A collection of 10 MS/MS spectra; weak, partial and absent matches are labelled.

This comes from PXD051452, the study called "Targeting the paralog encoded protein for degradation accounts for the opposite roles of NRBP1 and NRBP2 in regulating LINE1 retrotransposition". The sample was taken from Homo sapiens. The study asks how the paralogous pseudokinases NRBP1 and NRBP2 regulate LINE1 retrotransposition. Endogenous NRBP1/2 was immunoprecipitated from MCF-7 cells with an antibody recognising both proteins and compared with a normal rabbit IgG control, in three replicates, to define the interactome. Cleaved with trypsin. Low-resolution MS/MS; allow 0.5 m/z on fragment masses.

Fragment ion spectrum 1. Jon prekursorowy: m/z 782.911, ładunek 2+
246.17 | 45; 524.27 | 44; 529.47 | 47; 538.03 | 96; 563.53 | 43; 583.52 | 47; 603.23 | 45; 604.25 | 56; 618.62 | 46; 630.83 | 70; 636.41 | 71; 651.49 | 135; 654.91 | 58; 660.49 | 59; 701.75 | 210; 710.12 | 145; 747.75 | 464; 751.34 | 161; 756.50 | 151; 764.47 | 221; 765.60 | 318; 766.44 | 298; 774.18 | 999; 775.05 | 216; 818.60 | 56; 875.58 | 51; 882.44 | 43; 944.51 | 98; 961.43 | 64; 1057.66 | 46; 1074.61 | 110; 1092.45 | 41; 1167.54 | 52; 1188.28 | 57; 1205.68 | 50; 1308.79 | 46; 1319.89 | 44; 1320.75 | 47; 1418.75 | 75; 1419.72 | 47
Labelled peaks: y(2) 246.17, b(8)^2 538.03, y(5) 604.25, b(10)-H2O^2 651.49, b(10)^2 660.49, b(11)^2 or y(11)-H2O^2 710.12, y(6) 747.75, parent-H2O^2 774.18, b(6) 818.60, y(7) 875.58, b(7)-NH3 944.51, b(7) 961.43, b(8)-NH3 1057.66, b(8) 1074.61, y(9) 1167.54, b(9) 1205.68, b(10) 1319.89
ID: QLREYQE[Methyl]LMNVK
Match probability: 85%
Chemical formula: C68H113N19O21S

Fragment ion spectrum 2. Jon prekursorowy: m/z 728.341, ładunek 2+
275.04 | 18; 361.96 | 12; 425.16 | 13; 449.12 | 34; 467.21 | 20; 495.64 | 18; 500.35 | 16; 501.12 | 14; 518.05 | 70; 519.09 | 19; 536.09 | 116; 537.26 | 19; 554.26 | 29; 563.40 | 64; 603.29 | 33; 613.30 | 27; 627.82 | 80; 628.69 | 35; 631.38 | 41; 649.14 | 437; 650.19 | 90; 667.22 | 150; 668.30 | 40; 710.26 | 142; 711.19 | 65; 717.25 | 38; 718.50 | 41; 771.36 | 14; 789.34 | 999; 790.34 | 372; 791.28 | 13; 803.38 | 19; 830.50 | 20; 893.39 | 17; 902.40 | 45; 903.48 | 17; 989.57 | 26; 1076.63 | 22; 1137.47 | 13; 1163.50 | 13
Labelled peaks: b(5)-H2O 536.09, b(5)-H2O M+1 537.26, b(5) 554.26, y(5) 563.40, b(6)-H2O 649.14, b(6)-H2O M+1 650.19, b(6) 667.22, b(6) M+1 668.30, y(7) 789.34, y(7) M+1 790.34, b(8) 893.39, y(8) 902.40, y(8) M+1 903.48, y(9) 989.57, y(10) 1076.63
ID: [Acetyl]-YSSSSIPEPFGSR
Match probability: 85%
Chemical formula: C64H94N16O23

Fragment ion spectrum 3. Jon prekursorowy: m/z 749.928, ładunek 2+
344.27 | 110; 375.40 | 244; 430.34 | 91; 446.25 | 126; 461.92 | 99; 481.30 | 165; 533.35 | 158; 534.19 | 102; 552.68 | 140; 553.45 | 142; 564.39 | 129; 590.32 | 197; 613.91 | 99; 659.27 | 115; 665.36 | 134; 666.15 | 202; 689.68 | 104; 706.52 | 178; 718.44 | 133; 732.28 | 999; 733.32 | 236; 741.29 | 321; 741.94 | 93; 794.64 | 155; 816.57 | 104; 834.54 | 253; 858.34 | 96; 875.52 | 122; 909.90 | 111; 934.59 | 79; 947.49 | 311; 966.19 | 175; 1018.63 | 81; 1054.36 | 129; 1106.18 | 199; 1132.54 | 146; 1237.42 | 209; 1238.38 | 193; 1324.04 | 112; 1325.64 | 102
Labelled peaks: y(3) 375.40, y(4) 446.25, b(4) 481.30, y(5) 533.35, y(6) 590.32, b(6) 665.36, parent-H2O^2 741.29, b(7) 794.64, y(8) 834.54, y(9) 947.49, y(10) 1018.63
ID: [Acetyl]-LVLLALEDGSALSR
Match probability: 85%
Chemical formula: C66H115N17O22

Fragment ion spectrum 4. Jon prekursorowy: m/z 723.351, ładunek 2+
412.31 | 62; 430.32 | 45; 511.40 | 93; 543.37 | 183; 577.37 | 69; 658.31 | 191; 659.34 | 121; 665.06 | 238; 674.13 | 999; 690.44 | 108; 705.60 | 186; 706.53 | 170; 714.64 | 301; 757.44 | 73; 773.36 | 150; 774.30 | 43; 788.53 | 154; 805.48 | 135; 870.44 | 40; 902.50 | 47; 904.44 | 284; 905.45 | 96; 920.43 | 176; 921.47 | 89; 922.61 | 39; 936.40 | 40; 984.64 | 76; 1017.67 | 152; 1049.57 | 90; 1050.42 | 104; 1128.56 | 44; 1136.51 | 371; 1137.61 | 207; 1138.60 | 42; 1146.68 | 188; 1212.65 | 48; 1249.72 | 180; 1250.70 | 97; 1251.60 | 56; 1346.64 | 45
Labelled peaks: y(4) 511.40, y(5) 658.31, y(11)-H2O^2 665.06, y(11)^2 674.13, parent-H2O^2 714.64, y(6) 773.36, y(6) M+1 774.30, b(7) 788.53, y(7)-H2O 902.50, y(7) 920.43, y(7) M+1 921.47, y(8) 1049.57, y(9) 1136.51, y(9) M+1 1137.61, b(10) 1212.65, y(10) 1249.72, y(10) M+1 1250.70, y(11) 1346.64
ID: VPLSEFDFSW[Trp->Kynurenin]SK
Match probability: 85%
Chemical formula: C68H96N14O21

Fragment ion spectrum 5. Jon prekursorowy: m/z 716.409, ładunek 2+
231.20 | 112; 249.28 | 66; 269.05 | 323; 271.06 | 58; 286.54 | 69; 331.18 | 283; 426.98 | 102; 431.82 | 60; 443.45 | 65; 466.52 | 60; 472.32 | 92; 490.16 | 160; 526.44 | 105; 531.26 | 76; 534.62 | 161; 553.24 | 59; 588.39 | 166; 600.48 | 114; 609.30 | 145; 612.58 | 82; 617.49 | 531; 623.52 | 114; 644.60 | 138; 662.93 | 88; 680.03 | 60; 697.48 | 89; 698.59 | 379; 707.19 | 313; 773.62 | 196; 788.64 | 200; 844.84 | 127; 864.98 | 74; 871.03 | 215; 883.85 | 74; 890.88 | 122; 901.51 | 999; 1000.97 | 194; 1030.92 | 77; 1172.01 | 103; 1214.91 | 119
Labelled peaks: b(2) 269.05, y(3) 331.18, b(4) 531.26, y(6) 588.39, b(5) 644.60, parent-H2O^2 707.19, b(6) 773.62, y(8) 788.64, b(7) 844.84, y(9)-H2O 883.85, y(9) 901.51, y(10) 1000.97, b(9) 1030.92, b(11) 1214.91
ID: [Acetyl]-LLYVLEADAAIAK
Match probability: 85%
Chemical formula: C67H110N14O20

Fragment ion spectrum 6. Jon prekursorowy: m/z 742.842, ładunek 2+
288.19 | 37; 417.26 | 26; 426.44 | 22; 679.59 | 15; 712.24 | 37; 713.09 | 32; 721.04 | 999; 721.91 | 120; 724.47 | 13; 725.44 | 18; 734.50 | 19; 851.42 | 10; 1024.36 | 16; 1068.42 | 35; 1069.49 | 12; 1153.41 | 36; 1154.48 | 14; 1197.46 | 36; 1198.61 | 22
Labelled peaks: y(2) 288.19, y(3) 417.26, y(6)^2 426.44, y(6) 851.42, b(8) 1068.42, b(8) M+1 1069.49, b(9) 1197.46, b(9) M+1 1198.61
ID: [Delta:H(2)C(2)]-TNYNDRYDEIR
Match probability: 40%

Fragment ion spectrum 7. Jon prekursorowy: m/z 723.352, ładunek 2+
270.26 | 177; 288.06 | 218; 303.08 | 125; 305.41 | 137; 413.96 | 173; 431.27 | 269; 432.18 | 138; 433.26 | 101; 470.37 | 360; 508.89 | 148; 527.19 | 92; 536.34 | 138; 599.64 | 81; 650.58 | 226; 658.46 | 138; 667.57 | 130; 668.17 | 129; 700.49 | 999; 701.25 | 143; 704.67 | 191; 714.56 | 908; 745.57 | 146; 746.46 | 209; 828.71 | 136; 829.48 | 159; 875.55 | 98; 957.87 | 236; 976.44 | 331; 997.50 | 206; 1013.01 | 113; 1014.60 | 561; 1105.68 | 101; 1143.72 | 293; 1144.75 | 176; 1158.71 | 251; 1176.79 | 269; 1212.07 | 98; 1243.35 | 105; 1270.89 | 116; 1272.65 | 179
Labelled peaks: b(2) 270.26, b(4) 470.37, b(6) 700.49, parent-H2O^2 714.56, y(6) 746.46, y(7) 875.55, y(8) 976.44, b(9)-NH3 997.50, b(9) 1014.60, y(9) 1105.68, b(10) 1143.72, b(10) M+1 1144.75
ID: LRAETEQGEQ[Deamidated]QR
Match probability: 70%
Other contenders: LRAETEQ[Deamidated]GEQQR, 20%; LRAETEQGEQQ[Deamidated]R, 10%

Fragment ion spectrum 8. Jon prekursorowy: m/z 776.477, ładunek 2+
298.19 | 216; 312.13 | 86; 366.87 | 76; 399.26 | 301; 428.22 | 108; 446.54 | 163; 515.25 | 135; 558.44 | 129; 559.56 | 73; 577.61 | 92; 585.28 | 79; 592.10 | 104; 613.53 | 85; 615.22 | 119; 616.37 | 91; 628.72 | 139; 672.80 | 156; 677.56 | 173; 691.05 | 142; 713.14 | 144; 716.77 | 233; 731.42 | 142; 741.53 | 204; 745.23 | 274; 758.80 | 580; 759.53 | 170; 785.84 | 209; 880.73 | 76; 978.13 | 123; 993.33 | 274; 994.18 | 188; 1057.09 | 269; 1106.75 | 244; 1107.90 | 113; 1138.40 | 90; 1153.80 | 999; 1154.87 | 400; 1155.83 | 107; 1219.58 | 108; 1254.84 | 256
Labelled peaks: b(3) 298.19, b(4) 399.26, y(4) 446.54, y(11)^2 577.61, b(11) 1106.75, b(11) M+1 1107.90, y(11) 1153.80, y(11) M+1 1154.87, y(12) 1254.84
ID: [Delta:H(2)C(2)]-ASITPGTILIILTGR
Match probability: 85%

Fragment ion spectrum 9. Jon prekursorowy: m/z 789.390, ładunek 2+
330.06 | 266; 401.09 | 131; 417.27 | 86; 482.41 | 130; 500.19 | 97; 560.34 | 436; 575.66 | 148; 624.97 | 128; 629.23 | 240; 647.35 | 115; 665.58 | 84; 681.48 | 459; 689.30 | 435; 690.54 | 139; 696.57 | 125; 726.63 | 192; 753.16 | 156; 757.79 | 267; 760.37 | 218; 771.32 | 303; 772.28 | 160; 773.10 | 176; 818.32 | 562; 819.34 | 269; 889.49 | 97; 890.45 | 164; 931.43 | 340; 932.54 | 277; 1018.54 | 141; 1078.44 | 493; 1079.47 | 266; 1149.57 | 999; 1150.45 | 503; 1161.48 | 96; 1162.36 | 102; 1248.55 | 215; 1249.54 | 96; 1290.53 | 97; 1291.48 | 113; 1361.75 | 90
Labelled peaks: b(3) 330.06, y(3) 417.27, b(5) 500.19, y(4) 560.34, y(10)^2 624.97, b(6)-H2O 629.23, b(6) 647.35, y(11)^2 681.48, y(5) 689.30, b(7) 760.37, y(6) 818.32, y(6) M+1 819.34, b(8) 889.49, y(7) 931.43, b(9) 1018.54, y(8) 1078.44, y(8) M+1 1079.47, y(9) 1149.57, y(9) M+1 1150.45, b(10) 1161.48, y(10) 1248.55, y(10) M+1 1249.54, b(11) 1290.53, y(11) 1361.75
ID: SELVAM[Oxidation]LEEE[Methyl]ELR
Match probability: 85%
Chemical formula: C66H112N16O26S

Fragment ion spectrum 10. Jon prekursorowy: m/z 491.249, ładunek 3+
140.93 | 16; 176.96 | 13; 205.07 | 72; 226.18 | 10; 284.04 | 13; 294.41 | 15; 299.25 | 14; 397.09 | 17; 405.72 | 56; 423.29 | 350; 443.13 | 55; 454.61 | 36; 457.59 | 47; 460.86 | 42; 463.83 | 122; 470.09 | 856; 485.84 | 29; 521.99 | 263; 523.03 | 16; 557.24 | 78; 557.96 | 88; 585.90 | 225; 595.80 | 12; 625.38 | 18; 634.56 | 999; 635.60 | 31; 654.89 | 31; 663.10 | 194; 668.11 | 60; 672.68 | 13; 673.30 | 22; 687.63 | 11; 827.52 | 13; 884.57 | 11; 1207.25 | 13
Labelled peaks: b(2) 205.07, b(10)^2 423.29, y(8)^2 443.13, y(10)^2 521.99, y(11)^2 557.24, y(12)^2 585.90, y(13)^2 634.56, y(14)^2 663.10, y(7) 827.52, y(8) 884.57
ID: M[Oxidation]GPGAASGGE[Methyl]RPNLK
Match probability: 75%
Other contenders: M[Oxidation]GPGAASGGER[Methyl]PNLK, 10%